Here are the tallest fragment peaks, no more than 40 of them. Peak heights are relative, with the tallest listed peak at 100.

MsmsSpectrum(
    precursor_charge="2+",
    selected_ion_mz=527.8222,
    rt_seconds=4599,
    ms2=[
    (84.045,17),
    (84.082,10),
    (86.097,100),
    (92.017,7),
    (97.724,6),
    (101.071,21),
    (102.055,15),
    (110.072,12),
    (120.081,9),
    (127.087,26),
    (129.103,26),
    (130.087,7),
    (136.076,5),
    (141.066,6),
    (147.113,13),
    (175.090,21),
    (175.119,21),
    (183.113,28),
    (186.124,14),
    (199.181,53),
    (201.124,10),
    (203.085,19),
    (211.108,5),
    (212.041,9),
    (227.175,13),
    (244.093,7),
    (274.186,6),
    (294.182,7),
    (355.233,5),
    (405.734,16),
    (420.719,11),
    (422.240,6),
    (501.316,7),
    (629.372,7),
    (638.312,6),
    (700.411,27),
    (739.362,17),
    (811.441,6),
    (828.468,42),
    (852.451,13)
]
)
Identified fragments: 175.119 -> y1 +R, 274.186 -> y2 +V, 501.316 -> y4 +NL, 629.372 -> y5 +Q, 700.411 -> y6 +A, 828.468 -> y7 +Q, 227.175 -> b2 +LI, 355.233 -> b3 +Q, 811.441 -> y7-NH3, 199.181 -> a2, 84.045 -> imm(Q-NH3), 86.097 -> imm(L/I), 101.071 -> imm(Q)
Proposed peptides: {"LIQAQNLVR": 0.50, "LIQAQNIVR": 0.50}
Measured neutral mass: 1053.630 Da
Further peaks fit a co-eluting peptide: AMITSEGAFK, 2+, precursor 527.77. Ions: 147.113 -> y1, 203.085 -> b2, 294.182 -> y2, 422.240 -> y4, 638.312 -> y6, 739.362 -> y7, 852.451 -> y8

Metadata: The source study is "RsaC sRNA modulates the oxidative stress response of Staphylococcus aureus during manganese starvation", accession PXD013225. Taxon: Staphylococcus aureus. Sample conditions: material: cytoplasmic proteins; method: label-free nanoLC-MS/MS. Proteins were cut into peptides with trypsin.